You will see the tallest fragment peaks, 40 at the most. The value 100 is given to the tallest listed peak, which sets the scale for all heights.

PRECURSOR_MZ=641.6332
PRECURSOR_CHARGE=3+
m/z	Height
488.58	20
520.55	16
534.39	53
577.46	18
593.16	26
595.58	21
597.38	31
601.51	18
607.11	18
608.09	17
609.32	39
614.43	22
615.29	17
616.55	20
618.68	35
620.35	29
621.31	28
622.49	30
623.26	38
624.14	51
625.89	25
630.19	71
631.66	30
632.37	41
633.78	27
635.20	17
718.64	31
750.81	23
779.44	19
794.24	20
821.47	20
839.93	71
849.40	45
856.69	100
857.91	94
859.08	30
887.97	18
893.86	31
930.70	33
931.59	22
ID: HAQSSANSFHPAAGAGGEAR, probable
Modified residues: none; Share of listed intensity explained: 14%; Cleavages seen: 6 of 19; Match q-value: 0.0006; Stretches of unproven order: A2-Q3, S5-N7, S8-H10, P11-A12, A13-R20
Marked peaks:
* 534.39 = b10²⁺
* 614.43 = y13²⁺
* 618.68 = b12²⁺
* 750.81 = y16²⁺
* 794.24 = y17²⁺
* 893.86 = y19²⁺

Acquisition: Organism of origin: Selaginella moellendorffii. Experimental condition: run type: fraction series; material: green tissue; extract: native protein extract, size exclusion chromatography; fraction: SEC fraction 23. Enzymatic digestion was performed using trypsin. Analysis was carried out on Orbitrap Fusion Lumos. Fragment m/z values are accurate only to about 0.5.